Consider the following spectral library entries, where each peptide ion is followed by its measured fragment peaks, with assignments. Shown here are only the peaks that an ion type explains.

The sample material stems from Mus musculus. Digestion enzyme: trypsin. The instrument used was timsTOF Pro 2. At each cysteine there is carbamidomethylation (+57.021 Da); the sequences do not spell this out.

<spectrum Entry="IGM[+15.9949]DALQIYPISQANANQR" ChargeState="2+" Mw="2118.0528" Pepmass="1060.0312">
<ions>
<Peak productMz="320.089" y="13" ion="internal GM[+15.9949]D"/>
<Peak productMz="391.125" y="10" ion="internal GM[+15.9949]DA"/>
<Peak productMz="417.218" y="19" ion="y3"/>
<Peak productMz="504.214" y="11" ion="b5"/>
<Peak productMz="602.298" y="15" ion="y5"/>
<Peak productMz="617.293" y="19" ion="b6"/>
<Peak productMz="673.330" y="25" ion="y6"/>
<Peak productMz="727.342" y="8" ion="b7-H2O"/>
<Peak productMz="801.381" y="8" ion="y7"/>
<Peak productMz="858.442" y="31" ion="b8"/>
<Peak productMz="888.426" y="20" ion="y8"/>
<Peak productMz="1021.502" y="26" ion="b9"/>
<Peak productMz="1051.036" y="7" ion="precursor-H2O 2+"/>
<Peak productMz="1098.564" y="100" ion="y10"/>
<Peak productMz="1231.622" y="7" ion="b11"/>
<Peak productMz="1261.639" y="30" ion="y11"/>
<Peak productMz="1502.782" y="10" ion="y13"/>
</ions>
</spectrum>
Probability correct: 0.99

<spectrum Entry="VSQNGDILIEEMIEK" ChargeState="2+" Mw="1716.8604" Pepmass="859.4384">
<ions>
<Peak productMz="276.152" y="13" ion="y2"/>
<Peak productMz="297.152" y="16" ion="b3-H2O"/>
<Peak productMz="429.211" y="11" ion="b4"/>
<Peak productMz="486.227" y="11" ion="b5"/>
<Peak productMz="520.279" y="14" ion="y4"/>
<Peak productMz="601.257" y="18" ion="b6"/>
<Peak productMz="649.317" y="12" ion="y5"/>
<Peak productMz="686.349" y="17" ion="a7"/>
<Peak productMz="697.317" y="15" ion="b7-NH3"/>
<Peak productMz="714.333" y="10" ion="b7"/>
<Peak productMz="757.378" y="11" ion="y13-H2O 2+"/>
<Peak productMz="760.349" y="12" ion="y6-H2O"/>
<Peak productMz="766.386" y="20" ion="y13 2+"/>
<Peak productMz="778.360" y="100" ion="y6"/>
<Peak productMz="801.400" y="13" ion="y14-NH3 2+"/>
<Peak productMz="891.449" y="50" ion="y7"/>
<Peak productMz="1004.529" y="80" ion="y8"/>
<Peak productMz="1117.620" y="43" ion="y9"/>
<Peak productMz="1289.664" y="21" ion="y11"/>
</ions>
</spectrum>
Probability correct: 0.99

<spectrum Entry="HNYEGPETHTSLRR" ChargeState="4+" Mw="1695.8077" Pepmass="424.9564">
<ions>
<Peak productMz="239.114" y="16" ion="internal TH"/>
<Peak productMz="252.107" y="46" ion="b2"/>
<Peak productMz="266.167" y="13" ion="y4 2+"/>
<Peak productMz="328.146" y="15" ion="internal PET"/>
<Peak productMz="376.713" y="20" ion="y6-NH3 2+"/>
<Peak productMz="385.222" y="32" ion="y6 2+"/>
<Peak productMz="387.178" y="15" ion="a3"/>
<Peak productMz="397.157" y="38" ion="b3-H2O"/>
<Peak productMz="415.175" y="29" ion="b3"/>
<Peak productMz="427.239" y="21" ion="y7-NH3 2+"/>
<Peak productMz="435.746" y="94" ion="y7 2+"/>
<Peak productMz="458.266" y="13" ion="internal TSLR"/>
<Peak productMz="491.760" y="18" ion="y8-NH3 2+"/>
<Peak productMz="500.268" y="100" ion="y8 2+"/>
<Peak productMz="514.309" y="29" ion="y4-NH3"/>
<Peak productMz="573.235" y="35" ion="a5"/>
<Peak productMz="577.300" y="22" ion="y10 2+"/>
<Peak productMz="601.233" y="32" ion="b5"/>
<Peak productMz="615.363" y="26" ion="y5-NH3"/>
<Peak productMz="641.826" y="14" ion="y11 2+"/>
</ions>
</spectrum>
Probability correct: 0.99